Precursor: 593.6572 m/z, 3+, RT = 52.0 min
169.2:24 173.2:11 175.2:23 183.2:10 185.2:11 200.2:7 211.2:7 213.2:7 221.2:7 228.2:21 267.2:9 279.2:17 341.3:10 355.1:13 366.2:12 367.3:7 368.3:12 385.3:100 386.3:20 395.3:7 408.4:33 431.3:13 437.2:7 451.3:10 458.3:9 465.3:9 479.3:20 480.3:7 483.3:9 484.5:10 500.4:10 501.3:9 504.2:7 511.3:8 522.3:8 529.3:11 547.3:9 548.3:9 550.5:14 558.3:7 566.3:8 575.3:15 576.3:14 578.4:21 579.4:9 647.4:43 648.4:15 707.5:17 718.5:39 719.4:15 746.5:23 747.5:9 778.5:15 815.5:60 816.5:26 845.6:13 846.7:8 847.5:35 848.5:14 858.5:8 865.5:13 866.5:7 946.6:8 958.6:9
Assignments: [(175.2, "y1 +R"), (385.3, "y3 +PL"), (500.4, "y4 +D"), (647.4, "y5 +F"), (718.5, "y6 +A"), (815.5, "y7 +P"), (408.4, "y7²⁺"), (213.2, "b2 +LV"), (479.3, "b4 +EH"), (578.4, "b5 +V"), (707.5, "b6 +E"), (778.5, "b7 +A"), (865.5, "b8 +S"), (746.5, "b14²⁺"), (368.3, "y3-NH3"), (847.5, "b8-H2O"), (946.6, "b9-H2O"), (185.2, "a2"), (451.3, "a4"), (386.3, "y3 M+1"), (480.3, "b4 M+1"), (579.4, "b5 M+1"), (648.4, "y5 M+1"), (816.5, "y7 M+1"), (848.5, "b8-H2O M+1"), (866.5, "b8 M+1")]
ID: LVEHVEASVPAFDPLR
Conf.: 0.99
Explained intensity: 60% | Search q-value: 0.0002

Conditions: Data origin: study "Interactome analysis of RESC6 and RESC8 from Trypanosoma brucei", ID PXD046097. The sample derives from Trypanosoma brucei. Experimental condition: strain: procyclic form 29-13; material: mitochondrial extract; extract: streptavidin pulldown of biotinylated proteins; genotype: RESC8-TurboID, RESC14 RNAi. The enzyme used for digestion was trypsin. For these measurements the instrument was Orbitrap Fusion Lumos and fragmentation was done by HCD. Low-resolution MS/MS; allow 0.5 m/z on fragment masses.